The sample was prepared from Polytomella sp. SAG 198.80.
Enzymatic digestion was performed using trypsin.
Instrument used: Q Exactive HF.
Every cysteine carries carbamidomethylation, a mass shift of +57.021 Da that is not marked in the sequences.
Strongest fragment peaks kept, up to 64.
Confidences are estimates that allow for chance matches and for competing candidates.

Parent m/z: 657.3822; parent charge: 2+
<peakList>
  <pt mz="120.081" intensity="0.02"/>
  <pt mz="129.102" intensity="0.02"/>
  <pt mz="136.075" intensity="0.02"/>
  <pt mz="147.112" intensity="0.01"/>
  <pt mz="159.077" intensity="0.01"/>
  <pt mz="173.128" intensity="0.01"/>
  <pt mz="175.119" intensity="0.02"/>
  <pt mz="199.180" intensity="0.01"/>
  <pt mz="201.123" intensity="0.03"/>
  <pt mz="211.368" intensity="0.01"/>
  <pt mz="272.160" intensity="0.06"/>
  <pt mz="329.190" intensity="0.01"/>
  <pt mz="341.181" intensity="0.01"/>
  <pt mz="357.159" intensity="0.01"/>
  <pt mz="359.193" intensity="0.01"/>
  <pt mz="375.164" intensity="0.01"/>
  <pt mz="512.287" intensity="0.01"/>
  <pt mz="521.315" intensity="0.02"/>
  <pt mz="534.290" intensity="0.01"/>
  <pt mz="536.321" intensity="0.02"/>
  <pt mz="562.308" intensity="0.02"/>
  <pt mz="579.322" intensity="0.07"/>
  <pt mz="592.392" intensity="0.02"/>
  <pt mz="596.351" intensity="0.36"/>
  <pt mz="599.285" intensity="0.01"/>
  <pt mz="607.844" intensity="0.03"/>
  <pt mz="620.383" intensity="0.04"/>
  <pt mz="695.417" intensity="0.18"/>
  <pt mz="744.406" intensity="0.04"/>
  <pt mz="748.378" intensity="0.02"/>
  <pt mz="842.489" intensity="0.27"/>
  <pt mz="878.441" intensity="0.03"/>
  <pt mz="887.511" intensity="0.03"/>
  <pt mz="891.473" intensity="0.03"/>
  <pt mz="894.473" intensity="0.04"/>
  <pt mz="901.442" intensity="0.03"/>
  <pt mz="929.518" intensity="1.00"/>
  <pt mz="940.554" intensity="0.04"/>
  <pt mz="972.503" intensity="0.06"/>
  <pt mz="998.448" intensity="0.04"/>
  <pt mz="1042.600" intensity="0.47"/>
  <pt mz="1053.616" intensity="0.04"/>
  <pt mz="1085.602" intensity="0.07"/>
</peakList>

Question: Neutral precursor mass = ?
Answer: A neutral mass of 1312.750 Da follows from (m/z − 1.00728) × 2.

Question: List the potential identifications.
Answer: SAILSFVPGLGPR, probability 0.99

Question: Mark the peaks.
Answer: imm(F) at 120.081; b_2 at 159.077; int LS-CO at 173.128; y_1 at 175.119; int LS at 201.123; b_3 at 272.160; y_3 at 329.190; y_6-NH3 at 579.322; y_6 at 596.351; y_7 at 695.417; y_8 at 842.489; y_9 at 929.518; b_11 at 1042.600

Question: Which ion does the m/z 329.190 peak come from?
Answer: mz=329.190; ion=y_3; description=the last 3 residues (GPR), charge 1+

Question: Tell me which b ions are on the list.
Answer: b2, b3 and b11.

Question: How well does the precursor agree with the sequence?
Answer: We calculate m/z 657.3824, so the error is -0.4 ppm.

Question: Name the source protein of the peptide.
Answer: Uncharacterized protein (PPAR00522_LOCUS11737, A0A7S0UZC3, Polytomella parva), residues 102 to 114.